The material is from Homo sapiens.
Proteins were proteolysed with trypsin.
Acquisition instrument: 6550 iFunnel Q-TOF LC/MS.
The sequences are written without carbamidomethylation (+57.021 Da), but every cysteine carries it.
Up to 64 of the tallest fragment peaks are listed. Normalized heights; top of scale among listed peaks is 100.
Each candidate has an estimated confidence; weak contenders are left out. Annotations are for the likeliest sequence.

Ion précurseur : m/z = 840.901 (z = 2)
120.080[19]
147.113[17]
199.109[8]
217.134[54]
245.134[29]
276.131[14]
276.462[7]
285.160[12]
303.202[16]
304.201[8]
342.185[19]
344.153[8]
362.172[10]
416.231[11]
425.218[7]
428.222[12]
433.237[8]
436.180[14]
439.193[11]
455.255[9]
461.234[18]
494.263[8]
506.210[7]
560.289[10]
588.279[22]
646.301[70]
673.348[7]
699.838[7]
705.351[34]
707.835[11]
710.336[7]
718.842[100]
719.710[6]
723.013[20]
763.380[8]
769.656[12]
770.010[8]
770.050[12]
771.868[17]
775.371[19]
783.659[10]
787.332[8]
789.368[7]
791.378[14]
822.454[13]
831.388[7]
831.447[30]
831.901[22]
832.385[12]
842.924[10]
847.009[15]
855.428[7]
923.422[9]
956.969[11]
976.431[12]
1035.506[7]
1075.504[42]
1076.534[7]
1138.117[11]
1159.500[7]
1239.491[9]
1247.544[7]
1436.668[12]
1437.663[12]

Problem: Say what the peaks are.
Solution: 147.113 y1 +K, 646.301 y6, 976.431 y9 +CGL, 1075.504 y10 +V, 1436.668 y13 +PTY, 718.842 y13^2, 775.371 y14^2 +L, 245.134 b2 +ML, 342.185 b3 +P, 705.351 b6 +TYV, 1035.506 b9 +CGL, 710.336 y13-NH3^2, 425.218 b4-H2O, 588.279 b5-H2O, 217.134 a2, 831.901 p-H2O^2, 832.385 p-NH3^2, 199.109 internal PT, 362.172 internal PTY, 1437.663 y13 13C

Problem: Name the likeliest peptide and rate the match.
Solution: MLPTYVCGLPDGTEK 99%

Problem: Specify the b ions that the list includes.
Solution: b2, b3, b6 and b9.